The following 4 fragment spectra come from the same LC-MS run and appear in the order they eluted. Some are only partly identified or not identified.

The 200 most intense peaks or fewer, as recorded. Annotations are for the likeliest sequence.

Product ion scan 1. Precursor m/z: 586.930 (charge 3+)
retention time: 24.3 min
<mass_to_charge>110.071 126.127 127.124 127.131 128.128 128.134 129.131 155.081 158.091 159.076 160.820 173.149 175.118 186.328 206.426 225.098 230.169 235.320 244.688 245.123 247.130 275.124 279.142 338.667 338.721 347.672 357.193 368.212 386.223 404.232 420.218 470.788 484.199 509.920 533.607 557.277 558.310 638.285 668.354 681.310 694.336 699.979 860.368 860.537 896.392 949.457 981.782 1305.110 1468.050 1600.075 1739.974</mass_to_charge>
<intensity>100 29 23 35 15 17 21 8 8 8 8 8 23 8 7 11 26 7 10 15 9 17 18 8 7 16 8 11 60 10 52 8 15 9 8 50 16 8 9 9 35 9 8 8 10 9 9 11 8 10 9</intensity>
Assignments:
y(1) +R	175.118
y(4) +SAS	420.218
y(5) +H	557.277
y(5)^2	279.142
y(6) +H	694.336
y(6)^2	347.672
y(8) +SD	896.392
b(2) +(+229.16)-SS(+79.97)	484.199
y(1)-NH3	158.091
y(2)-NH3	245.123
y(6)-H2O^2	338.667
b(2)-H3PO4	386.223
b(6)-H3PO4	668.354
internal PG	155.081
internal SA	159.076
internal HS	225.098
internal HH-CO	247.130
internal HH	275.124
imm H	110.071
tag ion	230.169
tag reporter	126.127
tag reporter	127.124
tag reporter	127.131
tag reporter	128.128
tag reporter	128.134
tag reporter	129.131
Sequence: (+229.16)-SS(+79.97)PGAGPSDHHSASR [90%]; or (+229.16)-S(+79.97)SPGAGPSDHHSASR [5%]
Mods: a TMT 6/10/11-plex tag on the N-terminus and phosphorylation on S2
Molecular formula: C65[13C]4H109N23[15N]O28P
Monoisotopic mass: 1757.7685 Da
Bond coverage: 6 of 14
Protein match: Lysine-specific demethylase 2A (KDM2A, Q9Y2K7)
Precursor neutral mass: 1757.768 Da

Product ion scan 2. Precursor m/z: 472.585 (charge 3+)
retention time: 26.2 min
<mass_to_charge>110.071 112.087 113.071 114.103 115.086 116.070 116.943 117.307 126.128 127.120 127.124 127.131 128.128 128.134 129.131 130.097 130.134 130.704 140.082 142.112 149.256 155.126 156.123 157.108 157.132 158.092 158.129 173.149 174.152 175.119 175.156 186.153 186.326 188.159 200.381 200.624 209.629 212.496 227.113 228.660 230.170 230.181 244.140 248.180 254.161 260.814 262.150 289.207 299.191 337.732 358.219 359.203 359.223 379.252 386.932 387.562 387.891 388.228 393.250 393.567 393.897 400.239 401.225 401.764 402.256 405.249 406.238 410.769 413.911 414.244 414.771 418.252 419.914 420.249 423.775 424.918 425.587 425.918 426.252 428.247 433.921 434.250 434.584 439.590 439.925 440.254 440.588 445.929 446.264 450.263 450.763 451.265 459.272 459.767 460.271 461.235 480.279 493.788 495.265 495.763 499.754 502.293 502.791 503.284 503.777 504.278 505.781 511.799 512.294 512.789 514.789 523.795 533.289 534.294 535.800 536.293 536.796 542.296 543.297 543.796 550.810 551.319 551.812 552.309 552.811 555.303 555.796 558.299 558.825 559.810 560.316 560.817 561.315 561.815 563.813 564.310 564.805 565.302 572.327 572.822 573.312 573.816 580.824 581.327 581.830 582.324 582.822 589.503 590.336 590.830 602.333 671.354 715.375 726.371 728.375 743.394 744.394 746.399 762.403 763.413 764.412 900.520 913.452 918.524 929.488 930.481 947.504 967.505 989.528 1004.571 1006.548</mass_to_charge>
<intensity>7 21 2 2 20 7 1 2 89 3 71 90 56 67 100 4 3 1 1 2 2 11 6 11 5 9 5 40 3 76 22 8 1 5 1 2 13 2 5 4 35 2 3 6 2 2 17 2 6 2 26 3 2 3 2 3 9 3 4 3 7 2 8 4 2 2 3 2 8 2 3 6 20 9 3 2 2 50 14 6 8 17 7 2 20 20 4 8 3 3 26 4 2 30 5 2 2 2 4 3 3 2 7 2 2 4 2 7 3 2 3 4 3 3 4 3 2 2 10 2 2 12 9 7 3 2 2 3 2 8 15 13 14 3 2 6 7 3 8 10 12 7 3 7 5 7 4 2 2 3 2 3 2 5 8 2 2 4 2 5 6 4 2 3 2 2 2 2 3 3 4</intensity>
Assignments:
y(1) +R	175.119
y(3) +SR	418.252
y(3)^2	209.629
b(4)^2	499.754
y(1)-H2O	157.108
y(1)-NH3	158.092
y(3)-H2O	400.239
y(3)-NH3	401.225
y(3)-H2O^2	200.624
b(3)-H3PO4^2	393.250
b(4)-H3PO4	900.520
b(4)-H3PO4^2	450.763
b(6)-H3PO4^2	572.327
prec-H3PO4^3	439.925
internal K(+229.16)ED	602.333
imm R-NH3	112.087
tag ion	230.170
tag reporter	126.128
tag reporter	127.120
tag reporter	127.124
tag reporter	127.131
tag reporter	128.128
tag reporter	128.134
tag reporter	129.131
tag reporter	130.134
b(4)-H3PO4^2 iso1	451.265
Sequence: (+229.16)-S(+79.97)K(+229.16)EDSRR [75%]
Precursor neutral mass: 1414.733 Da

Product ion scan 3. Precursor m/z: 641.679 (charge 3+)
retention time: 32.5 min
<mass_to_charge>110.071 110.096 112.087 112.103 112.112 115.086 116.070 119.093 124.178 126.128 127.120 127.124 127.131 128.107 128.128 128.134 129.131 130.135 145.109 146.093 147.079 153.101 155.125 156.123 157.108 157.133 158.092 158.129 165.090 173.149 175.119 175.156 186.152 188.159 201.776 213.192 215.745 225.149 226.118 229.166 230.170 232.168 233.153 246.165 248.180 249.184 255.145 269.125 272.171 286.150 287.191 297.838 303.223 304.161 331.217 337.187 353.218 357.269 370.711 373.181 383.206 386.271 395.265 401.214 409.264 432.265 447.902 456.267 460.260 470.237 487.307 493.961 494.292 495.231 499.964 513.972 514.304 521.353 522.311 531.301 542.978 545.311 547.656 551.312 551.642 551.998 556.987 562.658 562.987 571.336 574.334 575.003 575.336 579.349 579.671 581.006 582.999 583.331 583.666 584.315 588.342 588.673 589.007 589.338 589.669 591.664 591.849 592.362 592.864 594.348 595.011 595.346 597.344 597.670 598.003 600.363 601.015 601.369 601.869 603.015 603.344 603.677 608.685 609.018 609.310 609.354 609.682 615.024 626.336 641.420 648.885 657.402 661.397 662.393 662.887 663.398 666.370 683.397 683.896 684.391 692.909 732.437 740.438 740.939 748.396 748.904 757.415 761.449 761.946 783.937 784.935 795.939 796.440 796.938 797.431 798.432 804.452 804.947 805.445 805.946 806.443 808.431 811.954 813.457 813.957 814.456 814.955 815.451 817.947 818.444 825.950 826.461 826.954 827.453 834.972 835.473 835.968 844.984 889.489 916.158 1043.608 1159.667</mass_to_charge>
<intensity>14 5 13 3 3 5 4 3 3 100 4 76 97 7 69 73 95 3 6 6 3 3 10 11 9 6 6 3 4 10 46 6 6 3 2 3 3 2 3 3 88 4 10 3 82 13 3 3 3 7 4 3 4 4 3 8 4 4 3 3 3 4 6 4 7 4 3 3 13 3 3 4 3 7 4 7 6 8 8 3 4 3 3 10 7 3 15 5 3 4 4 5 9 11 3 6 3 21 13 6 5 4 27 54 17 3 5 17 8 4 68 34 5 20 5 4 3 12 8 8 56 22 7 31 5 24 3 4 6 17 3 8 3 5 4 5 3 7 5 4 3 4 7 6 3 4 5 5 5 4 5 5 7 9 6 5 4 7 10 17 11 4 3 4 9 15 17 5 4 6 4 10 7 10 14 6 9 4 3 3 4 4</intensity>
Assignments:
y(1) +R	175.119
y(2) +E	304.161
b(1) +(+229.16)-T	331.217
b(2) +E	460.260
b(3)^2 +K(+229.16)	409.264
b(5) +PE	1043.608
b(5)^2	522.311
b(6)^2 +R	600.363
b(7)^2 +P	648.885
y(1)-H2O	157.108
y(1)-NH3	158.092
y(2)-H2O	286.150
y(5)-H3PO4	626.336
b(6)-NH3^2	591.849
b(8)-H3PO4^2	683.397
b(9)-H3PO4^2	761.449
a(1)	303.223
a(2)	432.265
prec-H3PO4^3	609.018
imm R-NH3	112.087
tag ion	230.170
tag reporter	126.128
tag reporter	127.120
tag reporter	127.124
tag reporter	127.131
tag reporter	128.128
tag reporter	128.134
tag reporter	129.131
tag reporter	130.135
prec-H3PO4^3 iso1	609.354
b(8)-H3PO4^2 iso1	683.896
b(9)-H3PO4^2 iso1	761.946
Sequence: (+229.16)-TEK(+229.16)PERPS(+79.97)RER [90%]
Mods: a TMT 6/10/11-plex tag on the N-terminus, a TMT 6/10/11-plex tag on K3 and phosphorylation on S8
Molecular formula: C72[13C]8H138N23[15N]2O27P
Monoisotopic mass: 1922.0141 Da
Bond coverage: 8 of 10
Protein match: Kinesin-like protein KIF23 (KIF23, Q02241)
Precursor neutral mass: 1922.015 Da

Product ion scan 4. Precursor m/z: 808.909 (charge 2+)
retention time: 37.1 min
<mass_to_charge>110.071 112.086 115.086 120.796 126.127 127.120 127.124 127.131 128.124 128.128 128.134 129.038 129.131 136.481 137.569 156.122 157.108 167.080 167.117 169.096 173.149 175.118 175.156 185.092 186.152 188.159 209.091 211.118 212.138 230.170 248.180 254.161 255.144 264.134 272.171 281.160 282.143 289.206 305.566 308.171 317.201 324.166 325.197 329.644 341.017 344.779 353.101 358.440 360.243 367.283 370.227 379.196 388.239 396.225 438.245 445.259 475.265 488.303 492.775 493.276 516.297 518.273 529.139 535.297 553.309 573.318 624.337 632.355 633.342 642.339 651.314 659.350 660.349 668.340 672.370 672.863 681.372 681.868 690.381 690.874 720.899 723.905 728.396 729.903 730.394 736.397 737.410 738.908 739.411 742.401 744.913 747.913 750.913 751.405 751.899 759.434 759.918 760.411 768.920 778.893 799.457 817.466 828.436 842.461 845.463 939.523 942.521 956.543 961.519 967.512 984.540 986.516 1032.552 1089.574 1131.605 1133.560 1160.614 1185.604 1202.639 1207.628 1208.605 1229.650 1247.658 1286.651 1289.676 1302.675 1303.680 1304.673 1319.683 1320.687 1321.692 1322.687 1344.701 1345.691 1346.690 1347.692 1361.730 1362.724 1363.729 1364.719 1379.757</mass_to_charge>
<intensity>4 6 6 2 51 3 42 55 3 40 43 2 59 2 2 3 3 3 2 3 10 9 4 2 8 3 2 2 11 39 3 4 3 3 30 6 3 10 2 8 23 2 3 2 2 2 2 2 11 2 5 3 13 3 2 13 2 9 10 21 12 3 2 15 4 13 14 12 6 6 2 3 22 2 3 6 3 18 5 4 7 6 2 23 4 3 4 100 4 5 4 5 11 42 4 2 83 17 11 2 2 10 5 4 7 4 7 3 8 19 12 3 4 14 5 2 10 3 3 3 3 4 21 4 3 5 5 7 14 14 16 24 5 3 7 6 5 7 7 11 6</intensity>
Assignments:
y(1) +R	175.118
y(2) +P	272.171
b(1) +(+229.16)-S	317.201
b(2) +A	388.239
b(3) +G	445.259
b(4) +A	516.297
b(5) +G	573.318
b(6) +S	660.349
b(8) +PA	828.436
b(9) +R	984.540
b(9)^2	492.775
y(1)-H2O	157.108
y(2)-H2O	254.161
y(2)-NH3	255.144
y(4)-H3PO4	438.245
y(5)-H3PO4	535.297
y(12)-H3PO4	1131.605
y(13)-H3PO4	1202.639
b(2)-H2O	370.227
b(6)-H2O	642.339
b(9)-NH3	967.512
b(12)-H3PO4	1247.658
b(12)-H3PO4^2	624.337
b(13)-H3PO4^2	672.863
a(1)	289.206
a(2)	360.243
a(4)	488.303
a(6)	632.355
a(9)	956.543
prec-H3PO4^2	759.918
internal PAR	325.197
imm R-NH3	112.086
tag ion	230.170
tag reporter	126.127
tag reporter	127.120
tag reporter	127.124
tag reporter	127.131
tag reporter	128.124
tag reporter	128.128
tag reporter	128.134
tag reporter	129.131
Sequence: (+229.16)-SAGAGSPARPPS(+79.97)PR [99%]
Mods: a TMT 6/10/11-plex tag on the N-terminus and phosphorylation on S12
Molecular formula: C62[13C]4H111N21[15N]O23P
Monoisotopic mass: 1615.8035 Da
Bond coverage: 10 of 13
Protein match: U7 snRNA-associated Sm-like protein LSm11 (LSM11, P83369)
Precursor neutral mass: 1615.803 Da

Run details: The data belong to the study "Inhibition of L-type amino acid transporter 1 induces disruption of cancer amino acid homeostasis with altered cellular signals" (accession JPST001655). Biological source: Homo sapiens. Tryptic phosphopeptides enriched by Fe(III)-IMAC, TMT 10-plex labeled, mixed, high pH C18 fractionated; nano LC-MS/MS on Q Exactive, MS2-based TMT quantitation. Protein cleavage by trypsin. Instrument = Q Exactive.